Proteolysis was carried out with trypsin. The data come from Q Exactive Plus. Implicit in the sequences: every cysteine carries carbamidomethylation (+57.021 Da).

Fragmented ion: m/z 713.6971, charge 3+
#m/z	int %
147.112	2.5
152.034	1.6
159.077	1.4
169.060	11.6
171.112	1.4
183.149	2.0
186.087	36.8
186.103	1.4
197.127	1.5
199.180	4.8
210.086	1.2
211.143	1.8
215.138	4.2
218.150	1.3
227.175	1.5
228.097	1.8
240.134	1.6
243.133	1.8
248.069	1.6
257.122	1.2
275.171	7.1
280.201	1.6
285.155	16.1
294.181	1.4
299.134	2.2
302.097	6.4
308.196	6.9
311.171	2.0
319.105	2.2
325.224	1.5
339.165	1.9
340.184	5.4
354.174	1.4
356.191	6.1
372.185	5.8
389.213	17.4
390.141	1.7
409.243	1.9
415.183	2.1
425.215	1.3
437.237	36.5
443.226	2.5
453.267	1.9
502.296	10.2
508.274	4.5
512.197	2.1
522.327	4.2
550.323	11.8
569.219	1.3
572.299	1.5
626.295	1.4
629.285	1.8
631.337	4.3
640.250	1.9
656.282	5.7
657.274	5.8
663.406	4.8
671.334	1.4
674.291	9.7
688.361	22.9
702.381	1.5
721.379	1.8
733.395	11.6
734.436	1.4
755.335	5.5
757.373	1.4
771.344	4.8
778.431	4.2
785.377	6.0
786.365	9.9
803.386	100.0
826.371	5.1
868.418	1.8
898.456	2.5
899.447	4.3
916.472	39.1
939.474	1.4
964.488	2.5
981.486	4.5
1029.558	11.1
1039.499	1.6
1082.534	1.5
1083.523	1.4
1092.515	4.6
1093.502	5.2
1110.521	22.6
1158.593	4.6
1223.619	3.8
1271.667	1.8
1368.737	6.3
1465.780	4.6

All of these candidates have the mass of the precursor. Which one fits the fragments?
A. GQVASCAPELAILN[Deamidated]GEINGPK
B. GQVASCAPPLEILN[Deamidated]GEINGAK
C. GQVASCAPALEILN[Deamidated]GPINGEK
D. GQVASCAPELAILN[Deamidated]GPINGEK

B
Match counts for b and y ions: 10 for A, 23 for B, 10 for C and 10 for D.

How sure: 0.99
Identified fragments: 147.112 = y1, 159.077 = int(AS), 169.060 = b2-NH3, 171.112 = int(VA), 183.149 = int(PL-CO), 186.087 = b2, 199.180 = int(IL-CO), 211.143 = int(PL), 215.138 = int(LE-CO), 218.150 = y2, 227.175 = int(IL), 243.133 = int(LE), 248.069 = int(SC), 275.171 = y3, 285.155 = b3, 302.097 = int(N[Deamidated]GE), 308.196 = int(PPL), 319.105 = int(ASC), 339.165 = b4-NH3, 340.184 = int(PLE), 356.191 = b4, 372.185 = y4-NH3, 389.213 = y4, 390.141 = int(ASCA), 415.183 = int(LN[Deamidated]GE), 425.215 = b5-H2O, 437.237 = int(PPLE), 443.226 = b5, 453.267 = int(PLEI), 502.296 = y5, 550.323 = int(PPLEI), 631.337 = y6, 656.282 = b7-H2O, 663.406 = int(PPLEIL), 671.334 = y7-NH3, 674.291 = b7, 688.361 = y7, 733.395 = y14²⁺, 771.344 = b8, 785.377 = y8-H2O, 786.365 = y8-NH3, 803.386 = y8, 898.456 = y9-H2O, 899.447 = y9-NH3, 916.472 = y9, 981.486 = b10, 1029.558 = y10, 1092.515 = b11-H2O, 1093.502 = b11-NH3, 1110.521 = b11, 1158.593 = y11, 1271.667 = y12, 1368.737 = y13, 1465.780 = y14